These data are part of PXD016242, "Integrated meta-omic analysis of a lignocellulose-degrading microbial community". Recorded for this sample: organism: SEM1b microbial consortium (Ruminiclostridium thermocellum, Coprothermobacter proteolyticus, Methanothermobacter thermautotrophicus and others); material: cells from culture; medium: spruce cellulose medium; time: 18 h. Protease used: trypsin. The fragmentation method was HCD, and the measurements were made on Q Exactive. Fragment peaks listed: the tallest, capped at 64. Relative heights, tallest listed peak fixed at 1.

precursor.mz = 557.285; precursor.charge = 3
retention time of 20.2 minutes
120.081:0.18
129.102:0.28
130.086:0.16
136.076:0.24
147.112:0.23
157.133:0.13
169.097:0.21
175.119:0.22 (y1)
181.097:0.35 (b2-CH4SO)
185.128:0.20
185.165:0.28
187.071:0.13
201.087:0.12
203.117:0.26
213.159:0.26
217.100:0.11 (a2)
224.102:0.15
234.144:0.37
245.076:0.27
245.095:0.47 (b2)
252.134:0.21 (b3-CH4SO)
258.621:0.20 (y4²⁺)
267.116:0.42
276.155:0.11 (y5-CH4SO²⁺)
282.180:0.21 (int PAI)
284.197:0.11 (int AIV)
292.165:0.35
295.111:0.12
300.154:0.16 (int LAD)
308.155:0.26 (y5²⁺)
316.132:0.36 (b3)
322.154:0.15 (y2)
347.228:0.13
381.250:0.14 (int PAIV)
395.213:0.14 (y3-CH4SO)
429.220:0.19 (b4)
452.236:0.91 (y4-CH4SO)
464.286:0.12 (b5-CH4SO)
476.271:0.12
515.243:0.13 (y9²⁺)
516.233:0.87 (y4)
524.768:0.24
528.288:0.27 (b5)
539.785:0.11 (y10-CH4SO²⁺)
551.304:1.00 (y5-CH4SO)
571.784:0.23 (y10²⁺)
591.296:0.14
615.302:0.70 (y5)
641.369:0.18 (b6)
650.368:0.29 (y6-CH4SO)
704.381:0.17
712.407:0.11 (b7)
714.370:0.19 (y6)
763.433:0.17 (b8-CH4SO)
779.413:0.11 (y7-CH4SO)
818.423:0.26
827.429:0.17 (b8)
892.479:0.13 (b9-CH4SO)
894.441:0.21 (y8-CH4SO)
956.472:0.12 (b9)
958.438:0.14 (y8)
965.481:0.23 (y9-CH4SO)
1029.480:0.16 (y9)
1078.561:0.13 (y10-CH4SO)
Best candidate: M(ox)PAIVLADEVVGHM(ox)R [almost certain]
PTMs: oxidation on M1 and oxidation on M14 | Elemental formula: C71H120N20O22S2 | Cleavages seen: 12 of 14 | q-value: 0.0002 | Species: Coprothermobacter proteolyticus